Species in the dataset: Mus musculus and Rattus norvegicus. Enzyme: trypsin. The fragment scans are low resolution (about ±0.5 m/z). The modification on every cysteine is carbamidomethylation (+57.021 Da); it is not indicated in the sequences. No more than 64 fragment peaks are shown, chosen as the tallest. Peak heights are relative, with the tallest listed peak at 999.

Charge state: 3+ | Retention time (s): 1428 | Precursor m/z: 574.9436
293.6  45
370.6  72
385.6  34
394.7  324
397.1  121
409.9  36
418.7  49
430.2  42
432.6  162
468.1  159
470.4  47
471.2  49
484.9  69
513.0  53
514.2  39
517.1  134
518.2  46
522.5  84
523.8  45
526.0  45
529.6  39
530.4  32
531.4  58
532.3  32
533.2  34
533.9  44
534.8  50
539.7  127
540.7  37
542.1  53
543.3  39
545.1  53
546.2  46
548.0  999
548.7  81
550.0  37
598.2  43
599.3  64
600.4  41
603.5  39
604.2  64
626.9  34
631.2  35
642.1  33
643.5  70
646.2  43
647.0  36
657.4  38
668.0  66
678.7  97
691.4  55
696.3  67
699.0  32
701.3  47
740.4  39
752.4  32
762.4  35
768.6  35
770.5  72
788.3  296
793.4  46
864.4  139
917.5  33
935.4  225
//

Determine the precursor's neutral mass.
First m/z − 1.00728, then × 3: 1721.809 Da.

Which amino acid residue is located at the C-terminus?
The residue is arginine (R).

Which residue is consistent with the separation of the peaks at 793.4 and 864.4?
Here the gap is 71.0, a match for alanine (A) with its residue mass of 71.0.

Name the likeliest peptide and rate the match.
  AGGGGGAGGPGPAAPSSPSSAR [firm, 99%]

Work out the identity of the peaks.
{"517.1": "y5", "604.2": "y6", "691.4": "y7", "788.3": "y8", "394.7": "y8++", "542.1": "b9", "793.4": "b12", "397.1": "b12++", "864.4": "b13", "432.6": "b13++", "935.4": "b14", "468.1": "b14++", "518.2": "y5 isotope"}

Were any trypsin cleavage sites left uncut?
None present.

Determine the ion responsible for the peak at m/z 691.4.
You are looking at y7 at m/z 691.4, which corresponds to the last 7 residues (SSPSSAR), charge 1+.

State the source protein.
ubiquitinyl hydrolase 1 (Usp31, E9Q6Y8, Mus musculus), residues 33 to 54.